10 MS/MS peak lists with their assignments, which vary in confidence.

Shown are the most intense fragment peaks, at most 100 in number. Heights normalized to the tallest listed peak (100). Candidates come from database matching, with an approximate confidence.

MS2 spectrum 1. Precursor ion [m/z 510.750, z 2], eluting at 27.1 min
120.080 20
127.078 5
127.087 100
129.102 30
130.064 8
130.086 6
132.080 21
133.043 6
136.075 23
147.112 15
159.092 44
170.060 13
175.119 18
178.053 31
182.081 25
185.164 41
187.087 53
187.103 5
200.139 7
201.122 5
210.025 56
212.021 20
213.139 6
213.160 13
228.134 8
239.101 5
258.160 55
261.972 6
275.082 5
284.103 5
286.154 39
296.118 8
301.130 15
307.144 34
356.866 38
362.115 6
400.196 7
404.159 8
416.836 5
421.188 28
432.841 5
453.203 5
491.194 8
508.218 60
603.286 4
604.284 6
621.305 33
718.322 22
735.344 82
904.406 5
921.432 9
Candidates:
1) VWNLSNC(cam)K - 99%
Mods: carbamidomethylation on C7
Cleavages seen: 7 of 7
Organism: Arabidopsis thaliana
What each peak is: 129.10 (y1-H2O); 130.09 (y1-NH3); 133.04 (Imm-C(cam)); 147.11 (y1); 159.09 (Imm-W); 200.14 (internal NL-CO); 201.12 (internal LS); 228.13 (internal NL); 258.16 (a2); 275.08 (internal NC(cam)); 286.15 (b2); 301.13 (internal WN); 307.14 (y2); 362.12 (internal SNC(cam)); 400.20 (b3); 404.16 (y3-NH3); 421.19 (y3); 491.19 (y4-NH3); 508.22 (y4); 603.29 (y5-H2O); 604.28 (y5-NH3); 621.31 (y5); 718.32 (y6-NH3); 735.34 (y6); 904.41 (y7-NH3); 921.43 (y7)

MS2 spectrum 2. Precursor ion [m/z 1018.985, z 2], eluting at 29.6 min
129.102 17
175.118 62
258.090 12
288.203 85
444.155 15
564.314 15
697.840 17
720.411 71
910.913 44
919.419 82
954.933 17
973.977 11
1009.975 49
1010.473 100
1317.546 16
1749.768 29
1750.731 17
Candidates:
1) KAPC(cam)GEGTNTWDRFELR - 90%
Mods: carbamidomethylation on C4
Cleavages seen: 7 of 16
What each peak is: 175.12 (y1); 258.09 (internal PC(cam)); 288.20 (y2); 444.16 (internal PC(cam)GE); 564.31 (y4); 697.84 (y11++); 720.41 (y5); 910.91 (y15-NH3++); 919.42 (y15++); 954.93 (y16++); 1009.98 (p-H2O++); 1010.47 (p-NH3++); 1317.55 (b12); 1749.77 (b15)

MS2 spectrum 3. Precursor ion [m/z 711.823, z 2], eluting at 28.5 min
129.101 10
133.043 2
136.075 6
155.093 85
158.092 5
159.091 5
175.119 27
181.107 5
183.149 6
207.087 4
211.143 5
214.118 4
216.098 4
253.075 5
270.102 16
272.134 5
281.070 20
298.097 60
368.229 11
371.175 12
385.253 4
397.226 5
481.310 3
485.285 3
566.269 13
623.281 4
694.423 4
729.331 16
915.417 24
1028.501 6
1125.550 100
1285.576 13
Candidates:
1) HC(cam)PIWYGYNGR - 99%
Mods: carbamidomethylation on C2
Cleavages seen: 7 of 10
What each peak is: 133.04 (Imm-C(cam)); 136.08 (Imm-Y); 158.09 (y1-NH3); 159.09 (Imm-W); 175.12 (y1); 183.15 (internal PI-CO); 211.14 (internal PI); 270.10 (a2); 298.10 (b2); 371.18 (internal C(cam)PI); 397.23 (internal PIW); 566.27 (y5); 729.33 (y6); 915.42 (y7); 1028.50 (y8); 1125.55 (y9); 1285.58 (y10)

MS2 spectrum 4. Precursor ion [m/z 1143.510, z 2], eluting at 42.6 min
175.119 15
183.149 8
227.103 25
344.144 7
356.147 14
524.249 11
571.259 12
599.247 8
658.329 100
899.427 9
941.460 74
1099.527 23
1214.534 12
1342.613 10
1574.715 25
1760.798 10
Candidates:
1) IPEEGWTMQDGTPWPGNNTR - 90%
Mods: none
Cleavages seen: 8 of 19
What each peak is: 175.12 (y1); 183.15 (a2); 227.10 (internal PE); 356.15 (internal PEE); 599.25 (internal PEEGW); 658.33 (y6); 941.46 (y8); 1099.53 (y10); 1214.53 (y11); 1342.61 (y12); 1574.72 (y14); 1760.80 (y15)

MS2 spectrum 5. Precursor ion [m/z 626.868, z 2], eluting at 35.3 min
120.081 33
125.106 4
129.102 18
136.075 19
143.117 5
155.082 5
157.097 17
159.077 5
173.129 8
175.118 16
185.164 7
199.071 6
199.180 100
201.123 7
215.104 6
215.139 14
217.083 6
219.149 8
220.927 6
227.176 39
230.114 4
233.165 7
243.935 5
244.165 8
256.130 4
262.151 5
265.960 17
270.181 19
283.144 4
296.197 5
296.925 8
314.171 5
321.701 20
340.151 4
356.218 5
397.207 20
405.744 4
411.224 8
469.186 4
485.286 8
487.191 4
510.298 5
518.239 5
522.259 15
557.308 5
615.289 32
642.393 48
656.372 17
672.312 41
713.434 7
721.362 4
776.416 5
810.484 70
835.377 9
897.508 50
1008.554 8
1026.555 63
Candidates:
1) LIESPAPGIISR - 99%
Mods: none
Cleavages seen: 7 of 11
Organism: Arabidopsis thaliana
What each peak is: 155.08 (internal PG); 173.13 (internal IS-CO); 175.12 (y1); 199.07 (internal ES-H2O); 199.18 (a2); 201.12 (internal IS); 217.08 (internal ES); 227.18 (b2); 256.13 (internal SPA); 262.15 (y2); 321.70 (y6++); 356.22 (b3); 405.74 (y8++); 642.39 (y6); 713.43 (y7); 810.48 (y8); 897.51 (y9); 1008.55 (y10-H2O); 1026.56 (y10)

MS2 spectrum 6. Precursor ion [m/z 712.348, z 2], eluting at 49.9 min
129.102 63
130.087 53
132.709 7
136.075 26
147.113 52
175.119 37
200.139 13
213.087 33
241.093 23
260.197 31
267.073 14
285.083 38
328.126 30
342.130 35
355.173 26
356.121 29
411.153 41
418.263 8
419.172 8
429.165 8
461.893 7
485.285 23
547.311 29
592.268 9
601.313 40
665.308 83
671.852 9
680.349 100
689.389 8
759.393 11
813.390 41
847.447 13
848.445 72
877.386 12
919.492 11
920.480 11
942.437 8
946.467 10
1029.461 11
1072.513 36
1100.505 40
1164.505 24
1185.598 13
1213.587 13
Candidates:
1) RM(ox)DFVPDESAIK - 99%
Mods: oxidation on M2
Cleavages seen: 6 of 11
What each peak is: 129.10 (y1-H2O); 130.09 (y1-NH3); 147.11 (y1); 260.20 (y2); 342.13 (internal PDE); 355.17 (b3-CH4SO); 418.26 (y4); 419.17 (b3); 429.17 (internal PDES); 547.31 (y5); 601.31 (b5-CH4SO); 665.31 (b5); 680.35 (p-CH4SO++); 759.39 (y7); 813.39 (b7-CH4SO); 877.39 (b7); 942.44 (b8-CH4SO); 1029.46 (b9-CH4SO); 1100.51 (b10-CH4SO); 1164.51 (b10); 1213.59 (b11-CH4SO)

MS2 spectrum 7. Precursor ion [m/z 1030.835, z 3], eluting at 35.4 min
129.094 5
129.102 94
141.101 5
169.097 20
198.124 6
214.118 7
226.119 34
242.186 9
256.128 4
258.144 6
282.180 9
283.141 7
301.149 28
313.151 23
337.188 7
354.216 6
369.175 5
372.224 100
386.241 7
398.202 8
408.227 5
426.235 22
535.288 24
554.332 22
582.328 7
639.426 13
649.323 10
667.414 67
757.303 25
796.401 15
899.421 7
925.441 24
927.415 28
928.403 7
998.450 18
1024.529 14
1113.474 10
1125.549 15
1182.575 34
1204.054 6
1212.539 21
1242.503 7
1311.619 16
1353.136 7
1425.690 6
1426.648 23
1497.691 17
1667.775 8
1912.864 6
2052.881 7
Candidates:
1) LKGSPAIPGDKDEDGLADEGTVEFNYPQK - 99%
Mods: none
Cleavages seen: 16 of 28
What each peak is: 129.10 (y1-H2O); 141.10 (b3-H2O++); 169.10 (internal PA); 198.12 (internal PQ-CO); 226.12 (internal PQ); 242.19 (b2); 256.13 (internal SPA); 258.14 (y2-NH3); 282.18 (b3-NH3); 301.15 (internal GDK); 313.15 (internal GSPA); 354.22 (y3-H2O); 372.22 (y3); 386.24 (b4); 398.20 (internal PGDK); 535.29 (y4); 554.33 (b6); 649.32 (y5); 667.41 (b7); 796.40 (y6); 925.44 (y7); 1024.53 (y8); 1125.55 (y9); 1182.58 (y10); 1204.05 (y22-NH3++); 1212.54 (y22++); 1311.62 (y11); 1353.14 (y25++); 1426.65 (y12); 1497.69 (y13); 1667.78 (y15)

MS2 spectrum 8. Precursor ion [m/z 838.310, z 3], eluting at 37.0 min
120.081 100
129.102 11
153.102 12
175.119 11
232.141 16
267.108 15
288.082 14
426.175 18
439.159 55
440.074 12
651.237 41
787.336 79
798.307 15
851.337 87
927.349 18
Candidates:
1) HEGDPDFEDGDDADFPM(ox)MDEGR - 50%
2) HEGDPDFEDGDDADFPMM(ox)DEGR - 35%
What each peak is (first sequence): 120.08 (Imm-F); 175.12 (y1); 232.14 (y2); 267.11 (b2); 288.08 (internal DGD); 426.18 (y7++); 439.16 (b4); 651.24 (b6); 798.31 (b7); 851.34 (y7); 927.35 (b8)

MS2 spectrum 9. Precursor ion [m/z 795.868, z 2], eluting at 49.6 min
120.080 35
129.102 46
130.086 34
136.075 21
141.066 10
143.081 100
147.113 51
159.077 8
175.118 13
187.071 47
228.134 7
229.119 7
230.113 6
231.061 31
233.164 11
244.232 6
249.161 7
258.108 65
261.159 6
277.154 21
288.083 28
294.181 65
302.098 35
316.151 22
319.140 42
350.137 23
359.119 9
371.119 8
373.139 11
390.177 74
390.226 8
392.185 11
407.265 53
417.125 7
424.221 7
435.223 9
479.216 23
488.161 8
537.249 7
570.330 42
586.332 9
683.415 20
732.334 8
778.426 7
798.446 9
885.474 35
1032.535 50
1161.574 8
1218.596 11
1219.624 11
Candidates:
1) AADDGEFSDLYLFK - 99%
Mods: none
Cleavages seen: 12 of 13
What each peak is: 120.08 (Imm-F); 129.10 (y1-H2O); 130.09 (y1-NH3); 136.08 (Imm-Y); 143.08 (b2); 147.11 (y1); 159.08 (internal AD-CO); 187.07 (internal AD); 229.12 (internal DL); 230.11 (a3); 231.06 (internal DD); 233.16 (internal LF-CO); 258.11 (b3); 261.16 (internal LF); 277.15 (y2-NH3); 288.08 (internal DDG); 294.18 (y2); 302.10 (internal ADD); 316.15 (internal SDL); 350.14 (internal FSD); 359.12 (internal ADDG); 373.14 (b4); 407.27 (y3); 417.13 (internal DDGE); 424.22 (internal YLF); 479.22 (internal SDLY); 570.33 (y4); 683.42 (y5); 798.45 (y6); 885.47 (y7); 1032.54 (y8); 1161.57 (y9); 1218.60 (y10)

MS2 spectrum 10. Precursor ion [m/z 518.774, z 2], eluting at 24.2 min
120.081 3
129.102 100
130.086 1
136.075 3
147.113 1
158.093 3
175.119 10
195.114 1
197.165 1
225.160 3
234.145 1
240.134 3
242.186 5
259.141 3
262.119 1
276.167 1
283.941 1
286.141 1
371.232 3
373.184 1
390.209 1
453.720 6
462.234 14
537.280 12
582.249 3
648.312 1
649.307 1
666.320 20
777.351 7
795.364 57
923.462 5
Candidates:
1) LKEEFNTR - 99%
Mods: none
Cleavages seen: 7 of 7
What each peak is: 120.08 (Imm-F); 158.09 (y1-NH3); 175.12 (y1); 225.16 (b2-NH3); 242.19 (b2); 259.14 (y2-NH3); 262.12 (internal FN); 276.17 (y2); 371.23 (b3); 373.18 (y3-NH3); 390.21 (y3); 453.72 (y7-NH3++); 462.23 (y7++); 537.28 (y4); 648.31 (y5-H2O); 666.32 (y5); 777.35 (y6-H2O); 795.36 (y6); 923.46 (y7)

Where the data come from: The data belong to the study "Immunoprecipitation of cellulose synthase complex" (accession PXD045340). Sample species: Arabidopsis thaliana. The study looks for proteins that interact with the cellulose synthase complex in Arabidopsis. It uses GFP-Trap co-immunoprecipitation from seedlings expressing YFP-CESA6 as bait, with a plasma membrane marker, LTi6b-GFP, as the control, followed by LC-MS/MS. 10-day-old seedlings homogenised in Co-IP buffer; 5 mg protein incubated with GFP-Trap A beads, washed, on-bead trypsin digestion with DTT reduction and iodoacetamide alkylation; LC-MS/MS on Q Exactive; Proteome Discoverer 2.4 search. Recorded for this sample: material: seedlings; genotype: expressing LTi6b-GFP; treatment: control bait LTi6b-GFP; time: 10 days old; extract: GFP-Trap immunoprecipitation, on-bead trypsin digest. Protease: trypsin. MS/MS on Q Exactive, fragmentation by HCD.